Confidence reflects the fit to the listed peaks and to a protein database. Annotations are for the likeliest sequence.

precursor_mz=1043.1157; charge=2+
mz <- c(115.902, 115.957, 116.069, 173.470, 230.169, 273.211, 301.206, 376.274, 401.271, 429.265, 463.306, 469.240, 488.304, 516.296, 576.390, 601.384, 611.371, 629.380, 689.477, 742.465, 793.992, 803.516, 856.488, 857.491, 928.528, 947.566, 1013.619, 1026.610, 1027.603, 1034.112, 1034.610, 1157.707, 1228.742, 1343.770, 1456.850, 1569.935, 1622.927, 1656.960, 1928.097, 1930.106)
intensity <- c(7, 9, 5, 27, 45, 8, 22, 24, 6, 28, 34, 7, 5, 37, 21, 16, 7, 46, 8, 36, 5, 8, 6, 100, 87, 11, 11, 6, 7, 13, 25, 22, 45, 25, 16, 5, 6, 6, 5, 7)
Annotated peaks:
376.274  y1 +K(tmt)
463.306  y2 +S
576.390  y3 +L
689.477  y4 +L
803.516  y5 +N
947.566  y7 +GS
1157.707  y9 +LP
1228.742  y10 +A
1343.770  y11 +D
1456.850  y12 +I
1569.935  y13 +I
1656.960  y14 +S
301.206  b1 +(tmt)-A
429.265  b2 +Q
516.296  b3 +S
629.380  b4 +I
742.465  b5 +I
857.491  b6 +D
928.528  b7 +A
1622.927  b14
1026.610  y8-H2O
1027.603  y8-NH3
611.371  b4-H2O
273.211  a1
401.271  a2
488.304  a3
601.384  a4
1034.112  prec-H2O²⁺
1034.610  prec-NH3²⁺
469.240  int(PGSNL)
230.169  cleaved tag
Assignment: (tmt)-AQSIIDALPGSNLLSK(tmt) (prob. 99%)
Mods: a TMT 6/10/11-plex tag on the N-terminus and a TMT 6/10/11-plex tag on K16; Formula: C87[13C]8H163N21[15N]2O28; Calculated monoisotopic mass: 2084.2247 Da; Bonds covered: 13 of 15; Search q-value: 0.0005; Taxon: Chaetomium thermophilum; Precursor neutral mass: 2084.217 Da; Order not fixed by the main ion series: L8-P9, G10-S11

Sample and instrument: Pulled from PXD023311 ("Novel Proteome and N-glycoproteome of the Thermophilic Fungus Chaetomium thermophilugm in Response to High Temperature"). The sample under study is from Thermochaetoides thermophila. Recorded for this sample: strain: CGMCC 3.17990; material: mycelium; medium: CCM medium; time: 3 days growth; temperature: 30, 50 and 55 °C mixed in one TMT set; fraction: 5. Enzymatic digestion was performed using trypsin. Mass spectrometer: Q Exactive Plus. Fragmentation method: HCD.